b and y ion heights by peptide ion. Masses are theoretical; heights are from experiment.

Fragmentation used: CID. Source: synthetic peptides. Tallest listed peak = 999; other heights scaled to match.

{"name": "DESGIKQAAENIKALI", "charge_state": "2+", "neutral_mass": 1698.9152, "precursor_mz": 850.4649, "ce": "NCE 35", "mzs": [1584.896,1568.828,1455.853,1455.744,1384.707,1368.821,1311.799,1256.612,1198.715,1143.528,1070.620,1029.485,942.562,900.442,871.525,829.405,800.488,792.951,784.918,758.368,728.430,728.376,692.857,684.914,671.445,656.403,630.309,628.810,599.861,572.267,557.402,535.814,515.246,502.214,450.725,444.318,436.266,415.206,389.130,332.109,316.223,245.186,245.077], "intensities": [1,1,8,8,67,10,7,426,94,152,84,149,80,98,60,84,48,305,999,95,754,754,38,65,97,48,29,104,36,69,36,4,13,92,13,123,4,4,41,16,5,10,10], "assignment": ["y15","b15","y14","b14","b13","y13","y12","b12","y11","b11","y10","b10","y9","b9","y8","b8","y7","y15(2+)","b15(2+)","b7","y14(2+)","b14(2+)","b13(2+)","y13(2+)","y6","y12(2+)","b6","b12(2+)","y11(2+)","b11(2+)","y5","y10(2+)","b10(2+)","b5","b9(2+)","y4","y8(2+)","b8(2+)","b4","b3","y3","y2","b2"]}

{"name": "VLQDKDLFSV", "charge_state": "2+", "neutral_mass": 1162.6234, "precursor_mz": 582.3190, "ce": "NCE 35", "mzs": [1064.562,1046.552,959.520,951.478,823.420,812.451,708.393,699.367,584.340,532.785,523.779,480.263,476.243,465.271,456.245,412.213,352.187,350.187,341.218,292.674,213.160,205.118], "intensities": [15,283,403,260,158,154,31,23,1,88,999,39,308,68,34,5,76,1,55,1,79,166], "assignment": ["y9","b9","b8","y8","y7","b7","y6","b6","b5","y9(2+)","b9(2+)","b8(2+)","y8(2+)","y4","b4","y7(2+)","y3","b6(2+)","b3","b5(2+)","b2","y2"]}

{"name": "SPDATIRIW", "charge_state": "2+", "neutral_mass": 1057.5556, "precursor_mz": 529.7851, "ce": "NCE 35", "mzs": [971.531,874.478,854.473,759.451,741.389,688.414,587.366,585.288,486.269,474.282,472.204,437.743,427.740,380.229,371.198,371.156,344.711,318.181,300.119,294.187,205.097,185.092], "intensities": [11,440,617,390,378,999,629,92,584,463,228,33,145,1,469,469,34,226,311,3,282,110], "assignment": ["y8","y7","b8","y6","b7","y5","y4","b6","y8(2+)","y3","b5","y7(2+)","b8(2+)","y6(2+)","b7(2+)","b4","y5(2+)","y2","b3","y4(2+)","y1","b2"]}

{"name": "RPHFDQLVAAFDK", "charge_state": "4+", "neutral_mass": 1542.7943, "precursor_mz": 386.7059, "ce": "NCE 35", "mzs": [1006.520,894.458,891.493,781.374,763.435,699.352,694.354,653.315,650.351,568.304,551.282,538.288,532.785,497.267,480.245,466.570,463.238,446.250,430.887,428.228,409.208,391.220,391.191,382.221,379.205,355.526,331.847,327.161,325.679,298.824,276.145,262.140,261.130,254.161,240.626,218.443,205.108,196.114,180.101,147.113,131.078], "intensities": [1,5,1,6,1,1,1,4,33,21,999,1,270,345,213,3,3,3,67,3,170,151,151,1,1,236,727,7,40,97,292,11,4,84,55,5,14,1,1,10,1], "assignment": ["y9","b7","y8","b6","y7","b12(2+)","y12(2+)","b5","y6","b10(2+)","y5","b4","b9(2+)","b8(2+)","y4","b12(3+)","y12(3+)","y8(2+)","y11(3+)","b11(3+)","y3","b3","b6(2+)","y7(2+)","b10(3+)","b9(3+)","b8(3+)","b5(2+)","y6(2+)","b7(3+)","y5(2+)","y2","b6(3+)","b2","y4(2+)","b5(3+)","y3(2+)","b3(2+)","b4(3+)","y1","b3(3+)"]}

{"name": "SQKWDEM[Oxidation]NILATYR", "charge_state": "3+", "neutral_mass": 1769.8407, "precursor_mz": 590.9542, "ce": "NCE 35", "mzs": [1433.673,1427.662,1241.583,1148.504,1035.420,997.514,921.377,850.478,842.412,798.872,778.382,774.342,736.435,717.340,714.335,666.816,645.299,631.298,623.351,621.295,574.756,530.272,518.214,510.267,499.260,461.192,439.230,425.743,387.674,368.721,344.193,338.182,323.153,312.179,255.637,220.119,216.098,175.119,169.595], "intensities": [1,1,1,17,37,3,36,30,2,20,119,25,42,36,33,81,31,145,999,8,534,17,108,434,26,36,106,13,3,7,54,28,2,24,1,1,32,8,2], "assignment": ["b12","y11","y10","b9","b8","y8","b7","y7","y13(2+)","b13(2+)","y12(2+)","b6","y6","b12(2+)","y11(2+)","b11(2+)","b5","b10(2+)","y5","y10(2+)","b9(2+)","b4","b8(2+)","y4","y8(2+)","b7(2+)","y3","y7(2+)","b6(2+)","y6(2+)","b3","y2","b5(2+)","y5(2+)","y4(2+)","y3(2+)","b2","y1","y2(2+)"]}

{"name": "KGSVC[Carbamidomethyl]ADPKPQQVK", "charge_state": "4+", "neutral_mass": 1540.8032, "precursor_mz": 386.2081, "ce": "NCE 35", "mzs": [1010.563,824.499,727.446,718.319,707.361,698.356,678.851,603.292,599.351,585.800,584.793,532.255,520.763,505.785,502.298,472.237,471.910,470.267,465.906,452.903,432.884,423.892,412.753,408.189,390.197,374.240,372.224,364.227,359.663,347.511,337.526,315.160,313.847,302.150,300.179,275.504,273.156,266.631,246.181,243.154,186.124,147.113,123.594], "intensities": [1,1,1,10,1,1,1,36,37,60,1,170,2,868,8,44,44,456,66,5,11,8,999,3,18,44,232,20,346,76,70,14,67,149,8,59,18,376,4,11,17,11,1], "assignment": ["y9","y7","y6","b7","y13(2+)","b13(2+)","y12(2+)","b6","y5","y10(2+)","b11(2+)","b5","b10(2+)","y9(2+)","y4","b9(2+)","y13(3+)","y8(2+)","b13(3+)","y12(3+)","b12(3+)","y11(3+)","y7(2+)","b8(2+)","b11(3+)","y3","b4","y6(2+)","b7(2+)","b10(3+)","y9(3+)","b9(3+)","y8(3+)","b6(2+)","y5(2+)","y7(3+)","b3","b5(2+)","y2","y6(3+)","b2","y1","y2(2+)"]}

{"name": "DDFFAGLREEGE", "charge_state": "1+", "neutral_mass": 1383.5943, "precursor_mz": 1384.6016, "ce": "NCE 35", "mzs": [1269.575,1237.548,1180.527,1154.548,1051.484,1007.479,922.442,860.411,789.374,766.341,732.352,653.257,619.268,596.235,525.198,463.167], "intensities": [238,19,118,999,49,79,103,56,53,17,27,12,29,13,6,7], "assignment": ["y11","b11","b10","y10","b9","y9","b8","y8","y7","b7","y6","b6","y5","b5","b4","y4"]}

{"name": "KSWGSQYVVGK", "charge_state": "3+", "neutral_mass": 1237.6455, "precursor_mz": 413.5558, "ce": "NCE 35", "mzs": [1023.526,936.457,837.446,837.389,780.425,693.393,674.326,565.334,555.783,546.267,518.267,468.732,459.235,419.227,419.198,402.271,402.214,390.716,347.200,337.666,303.203,283.171,273.637,230.121,216.134,204.134,201.639,201.610,152.105,147.113], "intensities": [1,9,45,45,2,41,95,470,72,105,126,283,95,101,101,999,999,27,98,199,291,98,45,3,19,73,39,39,3,31], "assignment": ["y9","b8","y8","b7","y7","y6","b6","y5","y10(2+)","b5","b9(2+)","b8(2+)","b4","y8(2+)","b7(2+)","y4","b3","y7(2+)","y6(2+)","b6(2+)","y3","y5(2+)","b5(2+)","b4(2+)","b2","y2","y4(2+)","b3(2+)","y3(2+)","y1"]}

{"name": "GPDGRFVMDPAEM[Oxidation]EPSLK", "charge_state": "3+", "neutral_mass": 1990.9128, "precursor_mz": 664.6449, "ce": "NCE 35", "mzs": [1548.646,1272.568,1263.560,1143.525,1132.519,1072.488,1017.492,975.435,923.411,920.439,919.427,866.869,860.408,849.402,833.402,823.353,774.827,755.352,729.368,720.360,710.305,681.818,636.788,632.283,630.299,573.324,572.266,566.763,536.748,509.250,488.221,483.231,444.282,430.708,425.205,365.188,360.683,347.229,327.130,287.166,270.108,260.197,242.119], "intensities": [1,5,18,27,67,2,315,614,179,132,177,43,172,244,175,39,355,8,163,198,92,10,188,176,58,202,343,170,58,999,462,32,288,69,46,39,3,23,3,3,22,11,5], "assignment": ["b14","b12","y11","b11","y10","b10","y9","b9","b17(2+)","y8","y16(2+)","b16(2+)","b8","y7","y14(2+)","b15(2+)","b14(2+)","y13(2+)","b7","y6","b13(2+)","y12(2+)","b12(2+)","y11(2+)","b6","y5","b11(2+)","y10(2+)","b10(2+)","y9(2+)","b9(2+)","b5","y4","b8(2+)","y7(2+)","b7(2+)","y6(2+)","y3","b4","y5(2+)","b3","y2","b5(2+)"]}